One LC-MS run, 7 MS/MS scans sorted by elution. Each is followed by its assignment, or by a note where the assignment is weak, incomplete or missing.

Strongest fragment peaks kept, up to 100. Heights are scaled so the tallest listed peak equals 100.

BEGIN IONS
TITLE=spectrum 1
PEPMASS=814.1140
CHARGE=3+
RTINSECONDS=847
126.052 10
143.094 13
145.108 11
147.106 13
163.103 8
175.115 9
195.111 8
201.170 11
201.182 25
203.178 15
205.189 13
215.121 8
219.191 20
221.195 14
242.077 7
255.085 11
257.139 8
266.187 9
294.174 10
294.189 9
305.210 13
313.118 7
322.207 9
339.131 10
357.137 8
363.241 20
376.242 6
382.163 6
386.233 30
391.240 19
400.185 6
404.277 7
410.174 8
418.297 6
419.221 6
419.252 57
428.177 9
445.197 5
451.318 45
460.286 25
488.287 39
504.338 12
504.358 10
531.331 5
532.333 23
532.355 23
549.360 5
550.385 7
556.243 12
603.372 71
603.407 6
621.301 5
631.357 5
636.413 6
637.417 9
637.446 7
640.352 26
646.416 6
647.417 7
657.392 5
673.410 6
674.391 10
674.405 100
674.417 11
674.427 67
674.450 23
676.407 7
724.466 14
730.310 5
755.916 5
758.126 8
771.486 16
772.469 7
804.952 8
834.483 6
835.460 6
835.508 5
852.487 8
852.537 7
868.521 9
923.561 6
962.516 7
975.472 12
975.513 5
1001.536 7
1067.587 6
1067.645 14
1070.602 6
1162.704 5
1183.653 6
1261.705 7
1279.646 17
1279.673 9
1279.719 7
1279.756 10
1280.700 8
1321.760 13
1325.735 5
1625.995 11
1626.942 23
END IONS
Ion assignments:
451.318 → y1+
550.385 → y2+
637.417 → y3+
923.561 → y6+
1067.587 → y8+
1279.673 → y10+
640.352 → y10++
835.460 → y14++
419.252 → b1+
532.333 → b2+
603.372 → b3+
674.417 → b4+
868.521 → b6+
834.483 → y5-H2O+
657.392 → b4-NH3+
504.338 → a2+
646.416 → a4+
357.137 → int. PN[+0.9840]GS
428.177 → int. PN[+0.9840]GSA
488.287 → int. PPPPV
305.210 → whole tag
Interpretation: [+304.2054]-NIAAPPPPVPN[+0.9840]GSAQSSVK[+304.2054]
Estimated confidence: 0.95
Modified residues: an iTRAQ 8-plex tag on the N-terminus, deamidation on N11 and an iTRAQ 8-plex tag on K19
Precursor mass error: -15.6 ppm
Bonds covered: 12 of 18
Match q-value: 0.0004
Protein's organism: Arachis hypogaea

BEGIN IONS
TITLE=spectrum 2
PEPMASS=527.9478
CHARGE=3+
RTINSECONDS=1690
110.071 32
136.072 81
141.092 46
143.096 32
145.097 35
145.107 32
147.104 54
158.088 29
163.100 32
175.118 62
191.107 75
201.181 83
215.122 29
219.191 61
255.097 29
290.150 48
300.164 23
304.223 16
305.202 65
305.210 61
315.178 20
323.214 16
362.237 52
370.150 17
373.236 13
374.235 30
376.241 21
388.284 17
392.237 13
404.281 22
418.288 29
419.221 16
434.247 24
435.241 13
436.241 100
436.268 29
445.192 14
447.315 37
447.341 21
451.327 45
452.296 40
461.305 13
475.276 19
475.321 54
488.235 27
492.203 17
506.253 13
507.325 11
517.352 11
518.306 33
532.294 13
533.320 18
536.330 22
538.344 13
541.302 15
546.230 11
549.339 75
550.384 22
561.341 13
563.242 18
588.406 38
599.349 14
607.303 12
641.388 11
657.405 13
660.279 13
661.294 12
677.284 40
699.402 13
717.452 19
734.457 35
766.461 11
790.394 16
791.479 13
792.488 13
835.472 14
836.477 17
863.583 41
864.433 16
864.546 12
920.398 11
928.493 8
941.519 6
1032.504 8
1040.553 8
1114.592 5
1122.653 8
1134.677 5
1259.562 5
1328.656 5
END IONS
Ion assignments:
175.118 → y1+
290.150 → y2+
492.203 → y4+
563.242 → y5+
677.284 → y6+
1032.504 → y9+
549.339 → b2+
791.479 → b4+
792.488 → b4+ iso1
Interpretation: [+304.2054]-MILELNASDDR as its M+1 isotope
Estimated confidence: 0.85
Competing matches: another sequence or form (prob. 0.15)
Modified residues: an iTRAQ 8-plex tag on the N-terminus
Bonds covered: 7 of 10
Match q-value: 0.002
Protein's organism: Arachis hypogaea

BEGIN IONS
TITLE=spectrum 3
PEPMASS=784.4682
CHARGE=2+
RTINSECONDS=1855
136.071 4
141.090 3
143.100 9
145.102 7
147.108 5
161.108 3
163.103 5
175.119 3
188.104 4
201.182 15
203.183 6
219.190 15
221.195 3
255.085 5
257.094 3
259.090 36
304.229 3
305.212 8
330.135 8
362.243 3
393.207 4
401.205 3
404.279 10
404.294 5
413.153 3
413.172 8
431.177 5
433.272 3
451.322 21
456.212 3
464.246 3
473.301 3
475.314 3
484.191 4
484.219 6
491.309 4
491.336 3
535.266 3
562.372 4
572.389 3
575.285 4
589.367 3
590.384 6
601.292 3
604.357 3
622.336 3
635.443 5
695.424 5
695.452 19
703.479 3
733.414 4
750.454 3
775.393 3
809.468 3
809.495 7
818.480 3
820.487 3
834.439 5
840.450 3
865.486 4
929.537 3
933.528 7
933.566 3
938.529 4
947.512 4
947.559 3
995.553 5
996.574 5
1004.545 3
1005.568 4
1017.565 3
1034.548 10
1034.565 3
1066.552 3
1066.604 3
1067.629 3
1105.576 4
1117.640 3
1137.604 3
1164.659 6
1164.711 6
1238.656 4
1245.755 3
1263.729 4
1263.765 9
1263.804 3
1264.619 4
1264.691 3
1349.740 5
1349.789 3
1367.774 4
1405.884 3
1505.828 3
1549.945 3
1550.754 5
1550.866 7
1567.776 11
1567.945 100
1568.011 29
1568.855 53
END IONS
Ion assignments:
451.322 → y1+
635.443 → y3+
750.454 → y4+
865.486 → y5+
1164.659 → y8+
404.279 → b1+
491.309 → b2+
590.384 → b3+
703.479 → b4+
818.480 → b5+
933.528 → b6+
1004.545 → b7+
1117.640 → b8+
473.301 → b2-H2O+
1567.945 → p+
305.212 → whole tag
Interpretation: [+304.2054]-VSVLN[+0.9840]DALK[+304.2054]
Estimated confidence: 0.85
Competing matches: another sequence or form (prob. 0.15)
Modified residues: an iTRAQ 8-plex tag on the N-terminus, deamidation on N5 and an iTRAQ 8-plex tag on K9
Precursor mass error: -14.3 ppm
Bonds covered: 8 of 8
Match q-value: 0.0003

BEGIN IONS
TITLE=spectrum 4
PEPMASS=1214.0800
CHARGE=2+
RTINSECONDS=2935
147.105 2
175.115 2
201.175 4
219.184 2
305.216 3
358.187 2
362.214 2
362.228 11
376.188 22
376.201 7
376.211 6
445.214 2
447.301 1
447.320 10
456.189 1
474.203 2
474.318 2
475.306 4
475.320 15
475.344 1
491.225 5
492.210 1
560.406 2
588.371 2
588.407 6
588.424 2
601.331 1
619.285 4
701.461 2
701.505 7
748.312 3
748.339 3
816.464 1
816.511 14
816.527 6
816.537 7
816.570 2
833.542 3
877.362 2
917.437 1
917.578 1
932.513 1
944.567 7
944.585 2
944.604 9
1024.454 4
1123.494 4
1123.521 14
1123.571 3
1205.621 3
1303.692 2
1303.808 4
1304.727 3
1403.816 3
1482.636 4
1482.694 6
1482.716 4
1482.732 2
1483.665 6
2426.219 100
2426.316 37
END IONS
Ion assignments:
376.188 → y3+
491.225 → y4+
619.285 → y5+
748.312 → y6+
877.362 → y7+
1123.494 → y9+
1482.636 → y12+
362.228 → b1+
475.320 → b2+
588.407 → b3+
816.511 → b5+
944.567 → b6+
358.187 → y3-H2O+
474.203 → y4-NH3+
447.320 → a2+
560.406 → a3+
Interpretation: [+304.2054]-GIIIDQPFDVFEEQN[+0.9840]SNR as its M+1 isotope
Estimated confidence: 0.90
Modified residues: an iTRAQ 8-plex tag on the N-terminus and deamidation on N15
Bonds covered: 11 of 17
Protein's organism: Arachis hypogaea

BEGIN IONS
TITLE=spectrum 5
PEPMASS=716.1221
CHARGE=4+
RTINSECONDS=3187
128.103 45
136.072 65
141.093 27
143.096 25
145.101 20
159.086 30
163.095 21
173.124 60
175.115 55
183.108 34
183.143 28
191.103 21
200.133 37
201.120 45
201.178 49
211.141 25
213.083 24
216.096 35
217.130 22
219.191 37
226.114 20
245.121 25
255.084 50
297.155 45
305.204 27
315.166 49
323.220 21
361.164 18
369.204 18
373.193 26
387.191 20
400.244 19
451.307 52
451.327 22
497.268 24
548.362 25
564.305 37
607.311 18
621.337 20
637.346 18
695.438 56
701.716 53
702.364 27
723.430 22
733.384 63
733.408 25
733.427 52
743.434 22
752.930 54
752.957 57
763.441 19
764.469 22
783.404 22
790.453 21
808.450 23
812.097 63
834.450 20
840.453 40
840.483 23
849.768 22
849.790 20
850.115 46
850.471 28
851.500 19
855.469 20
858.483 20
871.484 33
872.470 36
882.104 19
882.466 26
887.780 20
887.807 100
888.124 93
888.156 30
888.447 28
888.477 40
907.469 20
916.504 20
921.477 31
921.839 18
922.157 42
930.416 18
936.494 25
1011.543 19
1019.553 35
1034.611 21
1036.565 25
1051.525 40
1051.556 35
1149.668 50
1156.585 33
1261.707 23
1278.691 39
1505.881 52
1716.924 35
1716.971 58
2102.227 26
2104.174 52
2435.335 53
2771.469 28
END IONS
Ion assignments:
733.408 → y7+
1036.565 → y9+
1149.668 → y10+
1278.691 → y11+
752.930 → y13++
1716.924 → y15+
701.716 → y18+++
812.097 → y21+++
849.768 → y22+++
887.780 → y23+++
921.477 → y24+++
201.120 → b2+
315.166 → b3+
245.121 → y2-NH3+
871.484 → y8-H2O+
872.470 → y8-NH3+
1019.553 → y9-NH3+
850.471 → y15-NH3++
297.155 → b3-H2O+
497.268 → b5-H2O+
783.404 → b14-H2O++
Interpretation: VTNLSEDTREPDLLELFRPFGAVSR
Estimated confidence: 0.90
Modified residues: none
Precursor mass error: -4.4 ppm
Bonds covered: 11 of 24
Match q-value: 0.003

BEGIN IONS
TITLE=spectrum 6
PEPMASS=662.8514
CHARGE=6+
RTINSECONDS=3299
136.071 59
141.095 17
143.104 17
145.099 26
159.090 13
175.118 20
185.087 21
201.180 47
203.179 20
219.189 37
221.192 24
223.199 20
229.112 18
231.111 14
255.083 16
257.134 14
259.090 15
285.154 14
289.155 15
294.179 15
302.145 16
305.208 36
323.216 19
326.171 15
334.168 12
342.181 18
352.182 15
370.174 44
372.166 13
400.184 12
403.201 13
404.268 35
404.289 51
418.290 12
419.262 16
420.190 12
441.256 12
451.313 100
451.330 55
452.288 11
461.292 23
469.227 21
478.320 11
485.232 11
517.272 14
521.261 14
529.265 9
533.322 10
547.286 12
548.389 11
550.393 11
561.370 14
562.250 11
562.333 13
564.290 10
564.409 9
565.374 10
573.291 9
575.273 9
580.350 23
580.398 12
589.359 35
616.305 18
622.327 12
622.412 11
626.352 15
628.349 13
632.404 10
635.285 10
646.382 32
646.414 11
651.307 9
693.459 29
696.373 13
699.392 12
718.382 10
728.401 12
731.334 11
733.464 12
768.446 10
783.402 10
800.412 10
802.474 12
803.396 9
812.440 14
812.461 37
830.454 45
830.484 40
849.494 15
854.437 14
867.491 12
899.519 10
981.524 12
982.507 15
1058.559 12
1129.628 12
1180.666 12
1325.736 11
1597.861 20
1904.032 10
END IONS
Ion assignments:
451.313 → y1+
580.350 → y2+
693.459 → y3+
1597.861 → y12+
404.289 → b1+
589.359 → b3+
646.382 → b4+
830.454 → b6+
1180.666 → b10+
849.494 → y5-H2O+
812.461 → b6-H2O+
561.370 → a3+
802.474 → a6+
285.154 → int. GQV
294.179 → int. PPV
370.174 → int. QGPS
420.190 → int. AANY
616.305 → int. PSGQVF
628.349 → int. PVGFQV
Interpretation: [+304.2054]-VGQGPSPPVGFQVAANYVAMVPSGQVFDSSLEK[+304.2054] as its M+1 isotope
Estimated confidence: 0.70
Competing matches: [+304.2054]-VGQGPSPPVGFQVAAN[+0.9840]YVAMVPSGQVFDSSLEK[+304.2054] (prob. 0.15); another sequence or form (prob. 0.15)

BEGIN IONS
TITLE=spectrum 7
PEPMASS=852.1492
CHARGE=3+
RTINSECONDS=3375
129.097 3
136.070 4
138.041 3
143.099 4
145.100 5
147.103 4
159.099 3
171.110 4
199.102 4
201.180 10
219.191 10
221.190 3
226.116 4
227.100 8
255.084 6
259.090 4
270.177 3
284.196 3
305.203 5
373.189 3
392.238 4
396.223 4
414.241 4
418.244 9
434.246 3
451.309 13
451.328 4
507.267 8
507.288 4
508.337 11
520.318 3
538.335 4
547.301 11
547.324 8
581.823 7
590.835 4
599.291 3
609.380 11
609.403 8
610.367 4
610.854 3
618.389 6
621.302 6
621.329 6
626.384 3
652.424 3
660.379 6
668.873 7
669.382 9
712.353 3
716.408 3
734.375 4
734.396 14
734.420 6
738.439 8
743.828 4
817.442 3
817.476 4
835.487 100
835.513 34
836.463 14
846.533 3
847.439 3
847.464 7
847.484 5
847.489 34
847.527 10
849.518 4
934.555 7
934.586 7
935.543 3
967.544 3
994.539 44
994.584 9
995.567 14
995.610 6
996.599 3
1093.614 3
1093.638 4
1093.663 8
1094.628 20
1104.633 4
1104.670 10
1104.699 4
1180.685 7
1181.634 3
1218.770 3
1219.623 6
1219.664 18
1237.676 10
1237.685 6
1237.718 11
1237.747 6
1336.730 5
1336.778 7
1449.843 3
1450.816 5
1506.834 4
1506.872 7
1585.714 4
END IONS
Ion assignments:
508.337 → y2+
609.380 → y3+
305.203 → y3++
738.439 → y4+
835.487 → y5+
418.244 → y5++
934.555 → y6+
1104.670 → y8+
392.238 → b1+
507.267 → b2+
621.302 → b3+
734.396 → b4+
847.484 → b5+
994.539 → b6+
1093.614 → b7+
1237.676 → b9+
1336.730 → b10+
1449.843 → b11+
1506.834 → b12+
817.476 → y5-H2O+
1219.664 → b9-H2O+
284.196 → int. LGL
Interpretation: [+304.2054]-SN[+0.9840]NLLFVSGVLGLVPETGK[+304.2054] as its M+1 isotope
Estimated confidence: 0.80
Competing matches: [+304.2054]-SNN[+0.9840]LLFVSGVLGLVPETGK[+304.2054] as its M+1 isotope (prob. 0.10)

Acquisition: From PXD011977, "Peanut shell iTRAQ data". Material from Arachis hypogaea was analysed. Sample conditions: run type: fraction series; material: shell; extract: high-pH reversed-phase peptide fraction; itraq channels: mixed treatment conditions. Enzyme: trypsin. Measured on TripleTOF 5600.